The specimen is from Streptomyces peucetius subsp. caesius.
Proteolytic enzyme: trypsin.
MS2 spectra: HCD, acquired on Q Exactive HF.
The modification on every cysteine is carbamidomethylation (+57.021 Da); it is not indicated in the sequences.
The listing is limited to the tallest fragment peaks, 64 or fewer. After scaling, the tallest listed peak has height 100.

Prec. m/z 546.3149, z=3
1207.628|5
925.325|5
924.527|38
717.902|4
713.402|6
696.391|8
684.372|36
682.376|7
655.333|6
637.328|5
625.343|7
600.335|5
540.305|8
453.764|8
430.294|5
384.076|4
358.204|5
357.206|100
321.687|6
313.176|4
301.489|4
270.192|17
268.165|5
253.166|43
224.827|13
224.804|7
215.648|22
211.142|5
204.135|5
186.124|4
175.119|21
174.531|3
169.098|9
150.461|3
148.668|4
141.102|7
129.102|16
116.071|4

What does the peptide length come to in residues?
It has 15 residues.

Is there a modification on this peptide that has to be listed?
None to report.

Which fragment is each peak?
357.206 y6++ | 253.166 b2-NH3 | 924.527 b9 | 684.372 y13++ | 215.648 y3++ | 175.119 y1 | 270.192 b2 | 169.098 int PA | 453.764 b9-H2O++ | 540.305 precursor-H2O+++ | 682.376 b13++ | 625.343 y5-NH3 | 141.102 int PA-CO | 713.402 y6 | 321.687 y5++ | 268.165 int PAV | 313.176 y5-NH3++ | 186.124 int GK

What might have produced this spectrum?
LRPAVSGKDAPDRVR (high, 99%)

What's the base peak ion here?
m/z 357.206 corresponds to y6++, i.e. the last 6 residues (APDRVR), charge 2+.

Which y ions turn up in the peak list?
y1, y3, y5, y6 and y13.